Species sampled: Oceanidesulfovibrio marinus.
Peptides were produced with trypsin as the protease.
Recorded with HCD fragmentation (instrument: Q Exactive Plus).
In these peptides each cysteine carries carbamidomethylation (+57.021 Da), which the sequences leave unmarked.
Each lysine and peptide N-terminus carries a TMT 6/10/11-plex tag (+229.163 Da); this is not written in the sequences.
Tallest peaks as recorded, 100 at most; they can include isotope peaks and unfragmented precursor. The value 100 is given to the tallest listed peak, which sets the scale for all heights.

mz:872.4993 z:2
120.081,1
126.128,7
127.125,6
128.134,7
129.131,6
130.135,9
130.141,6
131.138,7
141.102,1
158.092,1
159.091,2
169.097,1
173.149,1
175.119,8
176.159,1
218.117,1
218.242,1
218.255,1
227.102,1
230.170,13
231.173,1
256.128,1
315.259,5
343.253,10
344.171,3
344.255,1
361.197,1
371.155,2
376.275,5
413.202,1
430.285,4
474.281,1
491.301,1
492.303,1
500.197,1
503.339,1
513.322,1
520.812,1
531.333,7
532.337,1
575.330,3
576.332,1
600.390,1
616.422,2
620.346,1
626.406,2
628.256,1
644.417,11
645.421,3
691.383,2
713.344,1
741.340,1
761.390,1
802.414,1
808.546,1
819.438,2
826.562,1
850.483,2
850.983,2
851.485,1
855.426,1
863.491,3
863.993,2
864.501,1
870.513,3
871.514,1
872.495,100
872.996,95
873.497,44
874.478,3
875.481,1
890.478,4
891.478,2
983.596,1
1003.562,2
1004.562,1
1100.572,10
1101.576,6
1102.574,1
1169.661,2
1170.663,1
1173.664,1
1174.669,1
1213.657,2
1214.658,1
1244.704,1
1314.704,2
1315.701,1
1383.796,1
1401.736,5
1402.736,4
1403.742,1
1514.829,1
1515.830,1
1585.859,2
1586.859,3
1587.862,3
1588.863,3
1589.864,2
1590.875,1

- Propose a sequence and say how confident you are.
  LSTLPELGETLWR (confident, 99%)

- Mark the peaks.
  m/z 175.119: y1
m/z 361.197: y2
m/z 474.281: y3
m/z 575.330: y4
m/z 761.390: y6
m/z 874.478: y7
m/z 1100.572: y9
m/z 1213.657: y10
m/z 1314.704: y11
m/z 1401.736: y12
m/z 343.253: b1
m/z 430.285: b2
m/z 531.333: b3
m/z 644.417: b4
m/z 870.513: b6
m/z 983.596: b7
m/z 1169.661: b9
m/z 1383.796: b11
m/z 158.092: y1-NH3
m/z 344.171: y2-NH3
m/z 513.322: b3-H2O
m/z 626.406: b4-H2O
m/z 315.259: a1
m/z 503.339: a3
m/z 616.422: a4
m/z 863.491: precursor-H2O^2
m/z 872.495: precursor^2
m/z 227.102: int. PE
m/z 159.091: Imm-W
m/z 230.170: tag ion
m/z 126.128: tag reporter
m/z 127.125: tag reporter
m/z 128.134: tag reporter
m/z 129.131: tag reporter
m/z 130.135: tag reporter
m/z 130.141: tag reporter
m/z 131.138: tag reporter
m/z 231.173: tag ion iso1
m/z 344.255: b1 iso1
m/z 532.337: b3 iso1
m/z 576.332: y4 iso1
m/z 645.421: b4 iso1
m/z 863.993: precursor-H2O^2 iso1
m/z 864.501: precursor-H2O^2 iso2
m/z 871.514: b6 iso1
m/z 872.996: precursor^2 iso1
m/z 873.497: precursor^2 iso2
m/z 875.481: y7 iso1
m/z 1101.576: y9 iso1
m/z 1102.574: y9 iso2
m/z 1170.663: b9 iso1
m/z 1214.658: y10 iso1
m/z 1315.701: y11 iso1
m/z 1402.736: y12 iso1
m/z 1403.742: y12 iso2

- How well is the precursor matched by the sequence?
  The computed m/z is 872.4958; the error is therefore +4.1 ppm.

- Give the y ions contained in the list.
  y1, y2, y3, y4, y6, y7, y9, y10, y11 and y12.

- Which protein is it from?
  Sulfurtransferase-like selenium metabolism protein YedF (yedF, A0ABX6NBY2), residues 123 to 135.

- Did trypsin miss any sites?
  None.